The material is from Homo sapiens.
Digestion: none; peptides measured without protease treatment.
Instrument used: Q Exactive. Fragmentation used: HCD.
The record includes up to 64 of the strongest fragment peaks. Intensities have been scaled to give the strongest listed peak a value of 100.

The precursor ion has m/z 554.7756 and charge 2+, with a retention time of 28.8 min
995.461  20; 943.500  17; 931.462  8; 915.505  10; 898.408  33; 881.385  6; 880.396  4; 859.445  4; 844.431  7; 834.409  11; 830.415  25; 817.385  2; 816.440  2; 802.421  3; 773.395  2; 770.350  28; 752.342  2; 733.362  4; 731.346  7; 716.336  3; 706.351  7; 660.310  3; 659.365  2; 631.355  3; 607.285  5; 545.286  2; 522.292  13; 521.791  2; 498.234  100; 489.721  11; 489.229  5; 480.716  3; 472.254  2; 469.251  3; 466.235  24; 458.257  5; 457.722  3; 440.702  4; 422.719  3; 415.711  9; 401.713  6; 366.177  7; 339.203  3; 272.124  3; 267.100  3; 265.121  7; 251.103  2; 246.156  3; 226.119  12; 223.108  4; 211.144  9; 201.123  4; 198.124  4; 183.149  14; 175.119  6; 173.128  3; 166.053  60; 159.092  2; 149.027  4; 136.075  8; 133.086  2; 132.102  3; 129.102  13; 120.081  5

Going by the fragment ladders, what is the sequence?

The precursor is at m/z 554.7756, its charge is 2+, and its neutral mass is 1107.537 Da.

y series | from C-terminus | start H2O + H+ (19.018):
y1 166.053: +147.035 = M(+15.99)
y2 265.121: +99.068 = V
y? 607.285: +342.164 = a gap (could be R + W, in either order)
y? 770.350: +163.065 = Y
y? 898.408: +128.058 = Q
y? 995.461: +97.053 = P
MH+ exceeds the last y ion by 113.08, corresponding to L/I

b-ion series, N-terminus onward, starting at 1.007 (a proton):
b2 211.144: +210.137 = a gap (could be L/I + P, in either order)
b3 339.203: +128.059 = Q
b? 773.395: +434.192 = a gap of unknown composition
b? 844.431: +71.036 = A
b? 943.500: +99.069 = V
Difference between MH+ less water and the last b ion: 147.03 = M(+15.99)

From b 773.395, y 607.285 and the neutral mass: 271.13 = a gap (could be D + R, in either order)

Sequence with mass gaps: LPQY[271.13]AVM[Oxidation]. L is written for L/I.

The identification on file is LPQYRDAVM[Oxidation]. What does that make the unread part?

The gap of 271.13 is RD, calculated 271.128.
The whole peptide comes to 1107.538 Da, against 1107.537 measured.

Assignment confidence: 99%
Ion assignments:
- 136.075: imm(Y)
- 166.053: y1
- 183.149: a2
- 198.124: internal PQ-CO
- 201.123: y2-CH4SO
- 211.144: b2
- 226.119: internal PQ
- 265.121: y2
- 339.203: b3
- 422.719: b7^2+
- 440.702: y7-H2O^2+
- 466.235: y8-CH4SO^2+
- 472.254: b8^2+
- 489.229: y8-H2O^2+
- 489.721: y8-NH3^2+
- 498.234: y8^2+
- 545.286: internal PQYR
- 607.285: y5
- 660.310: internal PQYRD
- 706.351: y6-CH4SO
- 731.346: internal PQYRDA
- 752.342: y6-H2O
- 770.350: y6
- 773.395: b6
- 816.440: a7
- 834.409: y7-CH4SO
- 844.431: b7
- 880.396: y7-H2O
- 881.385: y7-NH3
- 898.408: y7
- 915.505: a8
- 931.462: y8-CH4SO
- 943.500: b8
- 995.461: y8